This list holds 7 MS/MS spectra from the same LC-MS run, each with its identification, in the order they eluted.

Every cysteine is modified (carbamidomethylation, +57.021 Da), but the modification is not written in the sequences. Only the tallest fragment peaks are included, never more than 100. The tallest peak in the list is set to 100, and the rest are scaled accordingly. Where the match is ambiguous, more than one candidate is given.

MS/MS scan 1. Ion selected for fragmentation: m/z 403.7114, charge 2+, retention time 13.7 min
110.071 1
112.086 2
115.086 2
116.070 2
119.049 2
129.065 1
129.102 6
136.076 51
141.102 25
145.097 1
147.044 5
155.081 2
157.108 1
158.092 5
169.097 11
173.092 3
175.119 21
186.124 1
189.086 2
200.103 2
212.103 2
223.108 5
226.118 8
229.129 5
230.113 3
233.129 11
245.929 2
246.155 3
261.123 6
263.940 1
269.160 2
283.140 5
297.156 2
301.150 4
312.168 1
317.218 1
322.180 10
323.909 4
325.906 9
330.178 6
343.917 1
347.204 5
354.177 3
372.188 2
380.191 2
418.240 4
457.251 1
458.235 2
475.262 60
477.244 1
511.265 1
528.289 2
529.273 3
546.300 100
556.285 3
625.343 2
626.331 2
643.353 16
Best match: YPAGATAR
ID confidence: 0.99
Alternatives: none in contention
Theoretical neutral mass: 805.4083 Da
Cleavages seen: 7 of 7
Residues whose order the peaks leave open: none
Peak labels: [(112.086, "Imm-R-NH3"), (129.065, "int. AG"), (136.076, "Imm-Y"), (141.102, "int. PA-CO"), (145.097, "int. AT-CO"), (155.081, "int. AT-H2O"), (157.108, "y1-H2O"), (158.092, "y1-NH3"), (169.097, "int. PA"), (173.092, "int. AT"), (175.119, "y1"), (200.103, "int. AGA"), (212.103, "int. GAT-H2O"), (226.118, "int. PAG"), (229.129, "y2-NH3"), (230.113, "int. GAT"), (233.129, "a2"), (246.155, "y2"), (261.123, "b2"), (297.156, "int. PAGA"), (301.150, "int. AGAT"), (322.180, "y7(2+)"), (330.178, "y3-NH3"), (347.204, "y3"), (418.240, "y4"), (457.251, "y5-H2O"), (458.235, "y5-NH3"), (475.262, "y5"), (528.289, "y6-H2O"), (529.273, "y6-NH3"), (546.300, "y6"), (625.343, "y7-H2O"), (626.331, "y7-NH3"), (643.353, "y7")]

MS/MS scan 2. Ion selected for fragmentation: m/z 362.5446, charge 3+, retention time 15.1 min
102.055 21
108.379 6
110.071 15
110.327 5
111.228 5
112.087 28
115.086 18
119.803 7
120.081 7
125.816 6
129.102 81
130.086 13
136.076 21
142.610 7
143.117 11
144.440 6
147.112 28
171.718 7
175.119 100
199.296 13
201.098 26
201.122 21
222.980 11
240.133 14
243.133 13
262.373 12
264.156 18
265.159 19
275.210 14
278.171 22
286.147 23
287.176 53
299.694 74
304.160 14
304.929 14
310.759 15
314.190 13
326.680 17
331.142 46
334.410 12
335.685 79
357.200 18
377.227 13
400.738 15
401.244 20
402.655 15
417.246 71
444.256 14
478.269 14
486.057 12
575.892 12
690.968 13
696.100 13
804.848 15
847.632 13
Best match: ERLRNIER
ID confidence: 0.95
Alternatives: none in contention
Theoretical neutral mass: 1084.6101 Da
Cleavages seen: 5 of 7
Residues whose order the peaks leave open: E1-R2, L3-R4
Peak labels: [(102.055, "a1"), (112.087, "Imm-R-NH3"), (175.119, "y1"), (278.171, "b4(2+)"), (286.147, "b2"), (304.160, "y2"), (326.680, "b5-NH3(2+)"), (335.685, "y5-NH3(2+)"), (400.738, "y6(2+)"), (417.246, "y3")]

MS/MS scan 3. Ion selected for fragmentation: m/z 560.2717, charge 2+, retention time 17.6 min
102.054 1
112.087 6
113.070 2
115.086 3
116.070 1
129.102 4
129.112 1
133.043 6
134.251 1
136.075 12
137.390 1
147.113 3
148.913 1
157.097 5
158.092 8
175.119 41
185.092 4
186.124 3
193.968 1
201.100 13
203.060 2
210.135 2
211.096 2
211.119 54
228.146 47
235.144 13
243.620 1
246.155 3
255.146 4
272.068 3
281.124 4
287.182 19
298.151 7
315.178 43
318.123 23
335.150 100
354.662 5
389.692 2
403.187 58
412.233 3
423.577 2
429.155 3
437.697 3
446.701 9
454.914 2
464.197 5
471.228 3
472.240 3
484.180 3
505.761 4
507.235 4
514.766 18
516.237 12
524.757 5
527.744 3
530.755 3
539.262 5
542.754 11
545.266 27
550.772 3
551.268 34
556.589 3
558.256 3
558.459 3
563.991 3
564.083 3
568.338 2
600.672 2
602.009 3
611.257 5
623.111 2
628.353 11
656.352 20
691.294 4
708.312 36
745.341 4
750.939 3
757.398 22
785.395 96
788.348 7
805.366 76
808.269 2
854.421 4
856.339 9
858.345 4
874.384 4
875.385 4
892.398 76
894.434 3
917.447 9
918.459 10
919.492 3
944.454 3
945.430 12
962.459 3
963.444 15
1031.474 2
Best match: ARSPPFECR
ID confidence: 0.99
Alternatives: none in contention
Theoretical neutral mass: 1118.5291 Da
Cleavages seen: 8 of 8
Residues whose order the peaks leave open: none
Peak labels: [(102.054, "Imm-E"), (112.087, "Imm-R-NH3"), (129.112, "Imm-R"), (133.043, "Imm-C(cam)"), (157.097, "int. SP-CO"), (158.092, "y1-NH3"), (175.119, "y1"), (185.092, "int. SP"), (210.135, "b2-H2O"), (211.119, "b2-NH3"), (228.146, "b2"), (255.146, "b5(2+)"), (287.182, "a3"), (298.151, "b3-NH3"), (315.178, "b3"), (318.123, "y2-NH3"), (335.150, "y2"), (354.662, "y5(2+)"), (403.187, "y6(2+)"), (412.233, "b4"), (437.697, "y7-H2O(2+)"), (446.701, "y7(2+)"), (464.197, "y3"), (471.228, "int. PPFE"), (516.237, "y8-NH3(2+)"), (524.757, "y8(2+)"), (551.268, "precursor-H2O(2+)"), (611.257, "y4"), (628.353, "a6"), (656.352, "b6"), (691.294, "y5-NH3"), (708.312, "y5"), (757.398, "a7"), (785.395, "b7"), (788.348, "y6-NH3"), (805.366, "y6"), (874.384, "y7-H2O"), (875.385, "y7-H2O M+1"), (892.398, "y7"), (945.430, "b8"), (1031.474, "y8-NH3")]

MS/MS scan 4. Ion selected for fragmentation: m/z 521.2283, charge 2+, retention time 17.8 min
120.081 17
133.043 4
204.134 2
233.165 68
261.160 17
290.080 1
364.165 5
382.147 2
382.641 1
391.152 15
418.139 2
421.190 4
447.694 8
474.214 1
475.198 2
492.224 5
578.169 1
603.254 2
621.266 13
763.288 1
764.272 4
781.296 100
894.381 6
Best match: FICEQCGK
ID confidence: 0.99
Alternatives: none in contention
Theoretical neutral mass: 1040.4419 Da
Cleavages seen: 6 of 7
Residues whose order the peaks leave open: G7-K8
Peak labels: [(120.081, "Imm-F"), (133.043, "Imm-C(cam)"), (204.134, "y2"), (233.165, "a2"), (261.160, "b2"), (290.080, "int. CE"), (364.165, "y3"), (382.147, "y6-H2O(2+)"), (382.641, "y6-NH3(2+)"), (391.152, "y6(2+)"), (418.139, "int. CEQ"), (421.190, "b3"), (447.694, "y7(2+)"), (474.214, "y4-H2O"), (475.198, "y4-NH3"), (492.224, "y4"), (578.169, "int. CEQC"), (603.254, "y5-H2O"), (621.266, "y5"), (763.288, "y6-H2O"), (764.272, "y6-NH3"), (781.296, "y6"), (894.381, "y7")]

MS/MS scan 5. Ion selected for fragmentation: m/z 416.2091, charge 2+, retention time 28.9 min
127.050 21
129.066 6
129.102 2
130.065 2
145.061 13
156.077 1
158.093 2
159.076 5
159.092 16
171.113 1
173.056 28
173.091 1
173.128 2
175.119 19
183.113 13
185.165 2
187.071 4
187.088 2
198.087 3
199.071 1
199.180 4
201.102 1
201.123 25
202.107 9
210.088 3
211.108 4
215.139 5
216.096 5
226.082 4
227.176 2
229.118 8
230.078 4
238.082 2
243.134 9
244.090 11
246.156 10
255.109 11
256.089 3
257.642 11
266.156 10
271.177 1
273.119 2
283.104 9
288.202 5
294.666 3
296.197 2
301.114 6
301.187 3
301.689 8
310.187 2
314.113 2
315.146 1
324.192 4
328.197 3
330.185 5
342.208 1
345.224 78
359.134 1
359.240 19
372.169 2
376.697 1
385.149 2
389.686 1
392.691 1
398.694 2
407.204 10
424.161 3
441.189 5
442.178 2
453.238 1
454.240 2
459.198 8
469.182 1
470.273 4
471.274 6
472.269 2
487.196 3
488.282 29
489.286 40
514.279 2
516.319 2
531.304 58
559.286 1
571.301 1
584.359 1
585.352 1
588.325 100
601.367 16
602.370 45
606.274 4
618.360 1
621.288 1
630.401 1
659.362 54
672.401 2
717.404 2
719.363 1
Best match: GDAGWGLR
ID confidence: 0.99
Alternatives: none in contention
Theoretical neutral mass: 830.4035 Da
Cleavages seen: 6 of 7
Residues whose order the peaks leave open: G1-D2
Peak labels: [(129.066, "int. AG"), (145.061, "a2"), (158.093, "y1-NH3"), (159.076, "int. DA-CO"), (159.092, "Imm-W"), (171.113, "int. GL"), (173.056, "b2"), (175.119, "y1"), (187.071, "int. DA"), (216.096, "a3"), (226.082, "b3-H2O"), (244.090, "b3"), (257.642, "y4-NH3(2+)"), (266.156, "y4(2+)"), (271.177, "y2-NH3"), (273.119, "a4"), (283.104, "b4-H2O"), (288.202, "y2"), (294.666, "y5(2+)"), (301.114, "b4"), (315.146, "int. AGW"), (328.197, "y3-NH3"), (330.185, "y6(2+)"), (345.224, "y3"), (372.169, "int. AGWG"), (407.204, "precursor-H2O(2+)"), (459.198, "a5"), (469.182, "b5-H2O"), (487.196, "b5"), (514.279, "y4-NH3"), (531.304, "y4"), (571.301, "y5-NH3"), (588.325, "y5"), (659.362, "y6")]

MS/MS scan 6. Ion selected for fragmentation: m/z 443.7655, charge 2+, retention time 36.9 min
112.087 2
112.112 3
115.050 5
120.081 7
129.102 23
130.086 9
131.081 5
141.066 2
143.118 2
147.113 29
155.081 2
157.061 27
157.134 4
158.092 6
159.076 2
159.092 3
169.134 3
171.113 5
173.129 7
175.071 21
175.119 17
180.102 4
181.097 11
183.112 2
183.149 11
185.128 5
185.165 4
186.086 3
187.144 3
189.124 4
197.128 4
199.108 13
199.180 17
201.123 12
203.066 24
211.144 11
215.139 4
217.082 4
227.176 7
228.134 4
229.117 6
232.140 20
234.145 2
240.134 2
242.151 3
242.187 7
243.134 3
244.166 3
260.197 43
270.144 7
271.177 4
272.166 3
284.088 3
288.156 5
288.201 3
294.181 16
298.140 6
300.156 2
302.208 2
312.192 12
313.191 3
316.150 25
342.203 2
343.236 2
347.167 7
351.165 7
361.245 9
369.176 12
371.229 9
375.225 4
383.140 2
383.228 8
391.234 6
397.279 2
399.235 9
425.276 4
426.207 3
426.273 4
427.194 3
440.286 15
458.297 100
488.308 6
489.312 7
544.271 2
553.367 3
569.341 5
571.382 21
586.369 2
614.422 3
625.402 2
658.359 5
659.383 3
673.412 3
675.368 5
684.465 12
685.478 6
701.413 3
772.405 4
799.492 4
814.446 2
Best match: SDLIPTIK
ID confidence: 0.99
Alternatives: none in contention
Theoretical neutral mass: 885.5171 Da
Cleavages seen: 7 of 7
Residues whose order the peaks leave open: none
Peak labels: [(129.102, "y1-H2O"), (130.086, "y1-NH3"), (147.113, "y1"), (171.113, "int. PT-CO"), (175.071, "a2"), (181.097, "int. PT-H2O"), (183.149, "int. IP-CO"), (187.144, "int. TI-CO"), (197.128, "int. TI-H2O"), (199.108, "int. PT"), (199.180, "int. LI-CO"), (201.123, "int. DL-CO"), (203.066, "b2"), (211.144, "int. IP"), (215.139, "int. TI"), (227.176, "int. LI"), (229.117, "int. DL"), (242.187, "y2-H2O"), (260.197, "y2"), (288.156, "a3"), (294.181, "int. IPT-H2O"), (298.140, "b3-H2O"), (312.192, "int. IPT"), (316.150, "b3"), (342.203, "int. DLI"), (343.236, "y3-H2O"), (361.245, "y3"), (425.276, "int. LIPT"), (440.286, "y4-H2O"), (458.297, "y4"), (553.367, "y5-H2O"), (571.382, "y5"), (684.465, "y6"), (799.492, "y7")]

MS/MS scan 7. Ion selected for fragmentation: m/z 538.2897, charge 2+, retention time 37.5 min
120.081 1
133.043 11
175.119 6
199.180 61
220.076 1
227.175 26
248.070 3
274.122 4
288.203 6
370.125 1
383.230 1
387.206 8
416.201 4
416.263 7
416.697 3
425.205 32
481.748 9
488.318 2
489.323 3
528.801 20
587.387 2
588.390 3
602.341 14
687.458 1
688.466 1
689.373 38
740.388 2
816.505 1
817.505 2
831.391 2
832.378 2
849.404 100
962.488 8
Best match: LLCSWQLR
ID confidence: 0.99
Alternatives: none in contention
Theoretical neutral mass: 1074.5644 Da
Cleavages seen: 7 of 7
Residues whose order the peaks leave open: none
Peak labels: [(133.043, "Imm-C(cam)"), (175.119, "y1"), (199.180, "a2"), (220.076, "int. CS-CO"), (227.175, "b2"), (248.070, "int. CS"), (274.122, "int. LC"), (288.203, "y2"), (387.206, "b3"), (416.201, "y6-H2O(2+)"), (416.263, "y3"), (425.205, "y6(2+)"), (481.748, "y7(2+)"), (602.341, "y4"), (689.373, "y5"), (831.391, "y6-H2O"), (832.378, "y6-NH3"), (849.404, "y6"), (962.488, "y7")]

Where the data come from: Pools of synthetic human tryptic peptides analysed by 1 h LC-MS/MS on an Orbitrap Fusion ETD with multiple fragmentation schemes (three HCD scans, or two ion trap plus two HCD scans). Recorded for this sample: run type: standard. The fragments were produced by HCD. Source: synthetic peptides.